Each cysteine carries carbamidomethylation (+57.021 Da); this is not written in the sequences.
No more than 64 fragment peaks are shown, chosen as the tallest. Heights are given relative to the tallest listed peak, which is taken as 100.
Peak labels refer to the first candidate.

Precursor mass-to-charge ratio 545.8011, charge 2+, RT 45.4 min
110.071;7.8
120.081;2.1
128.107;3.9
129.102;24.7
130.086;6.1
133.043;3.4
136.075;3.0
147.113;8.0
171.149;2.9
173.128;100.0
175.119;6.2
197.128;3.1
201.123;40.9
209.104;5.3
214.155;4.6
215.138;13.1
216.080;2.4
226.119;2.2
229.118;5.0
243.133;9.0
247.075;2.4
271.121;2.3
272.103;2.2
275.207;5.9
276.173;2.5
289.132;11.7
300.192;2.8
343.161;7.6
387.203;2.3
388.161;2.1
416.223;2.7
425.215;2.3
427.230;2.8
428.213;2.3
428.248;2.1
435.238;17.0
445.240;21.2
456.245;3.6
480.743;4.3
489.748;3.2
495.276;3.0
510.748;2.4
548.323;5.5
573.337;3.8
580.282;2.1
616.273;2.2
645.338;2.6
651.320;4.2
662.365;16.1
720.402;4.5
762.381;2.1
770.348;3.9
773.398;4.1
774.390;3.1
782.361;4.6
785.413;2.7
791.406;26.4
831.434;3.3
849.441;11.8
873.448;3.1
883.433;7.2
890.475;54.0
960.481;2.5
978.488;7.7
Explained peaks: 129.102: y1-H2O | 130.086: y1-NH3 | 133.043: C(cam) immonium | 147.113: y1 | 173.128: a2 | 201.123: b2 | 229.118: internal VE | 275.207: y2 | 289.132: internal CK | 300.192: b3 | 343.161: internal VEN | 387.203: y6-H2O(2+) | 435.238: y3 | 456.245: internal VENI | 495.276: y8(2+) | 548.323: y4 | 645.338: y5-NH3 | 662.365: y5 | 773.398: y6-H2O | 791.406: y6 | 873.448: y7-NH3 | 890.475: y7
Peptide candidates:
1. TVVENICKK: 0.99
Mods: only the fixed ones; Chemical formula: C46H83N13O15S; Calculated monoisotopic mass: 1089.5852 Da; Precursor error: +2.2 ppm; Intensity explained: 66%; Source protein: Nuclear pore complex protein Nup107 (Nup107, Q8BH74); Protein positions: 639-647
Another precursor seems to contribute: IEEFKPSNK, charge 2, m/z 546.29; its peaks: 243.133: b2 | 445.240: y4 | 573.337: y5 | 720.402: y6 | 849.441: y7 | 978.488: y8

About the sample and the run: Sample from Mus musculus. The proteins underwent trypsin digestion. The fragmentation method was HCD, and the measurements were made on Orbitrap Exploris 480.